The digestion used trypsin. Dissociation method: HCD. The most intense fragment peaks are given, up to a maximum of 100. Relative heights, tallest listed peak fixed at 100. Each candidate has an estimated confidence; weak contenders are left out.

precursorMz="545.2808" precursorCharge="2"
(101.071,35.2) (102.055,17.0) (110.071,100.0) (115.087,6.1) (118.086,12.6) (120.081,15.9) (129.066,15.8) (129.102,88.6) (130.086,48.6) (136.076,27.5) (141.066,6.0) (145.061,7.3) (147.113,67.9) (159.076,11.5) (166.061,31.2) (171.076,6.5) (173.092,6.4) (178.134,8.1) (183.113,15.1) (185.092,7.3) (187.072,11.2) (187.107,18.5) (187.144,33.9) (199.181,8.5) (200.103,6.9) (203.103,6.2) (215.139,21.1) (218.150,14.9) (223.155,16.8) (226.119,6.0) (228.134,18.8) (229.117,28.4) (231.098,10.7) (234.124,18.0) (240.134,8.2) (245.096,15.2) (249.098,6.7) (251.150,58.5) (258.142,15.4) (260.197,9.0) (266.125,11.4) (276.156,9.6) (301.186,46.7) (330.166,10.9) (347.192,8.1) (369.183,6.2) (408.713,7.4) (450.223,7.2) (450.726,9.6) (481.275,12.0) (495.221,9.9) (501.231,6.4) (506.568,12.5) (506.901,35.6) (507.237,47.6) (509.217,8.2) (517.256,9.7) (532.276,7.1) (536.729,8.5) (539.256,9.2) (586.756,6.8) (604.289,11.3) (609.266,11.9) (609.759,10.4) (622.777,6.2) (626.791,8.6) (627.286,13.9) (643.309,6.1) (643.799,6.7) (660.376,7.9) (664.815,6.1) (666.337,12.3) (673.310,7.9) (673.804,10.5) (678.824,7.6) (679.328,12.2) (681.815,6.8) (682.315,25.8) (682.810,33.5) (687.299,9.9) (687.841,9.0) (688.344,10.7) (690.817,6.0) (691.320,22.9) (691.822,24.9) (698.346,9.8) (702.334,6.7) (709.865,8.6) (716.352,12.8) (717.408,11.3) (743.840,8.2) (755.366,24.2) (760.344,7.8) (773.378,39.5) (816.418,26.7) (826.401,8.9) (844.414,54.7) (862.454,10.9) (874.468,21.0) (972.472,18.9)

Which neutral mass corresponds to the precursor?
1088.547 Da [(m/z − 1.00728) × 2].

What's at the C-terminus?
Valine, i.e. V.

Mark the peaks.
118.086 (y1) | 691.320 (y7) | 716.352 (b6) | 773.378 (b7) | 844.414 (b8) | 972.472 (b9) | 228.134 (y2-18) | 229.117 (y2-17) | 673.310 (y7-18) | 698.346 (b6-18) | 755.366 (b7-18) | 826.401 (b8-18) | 102.055 (a1) | 215.139 (a2) | 816.418 (a8) | 101.071 (imm(Q))

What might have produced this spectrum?
EIRESTGAQV 0.99

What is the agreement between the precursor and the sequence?
m/z calculated: 545.2804. Resulting error: +0.8 ppm.

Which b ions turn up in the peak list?
b6, b7, b8 and b9.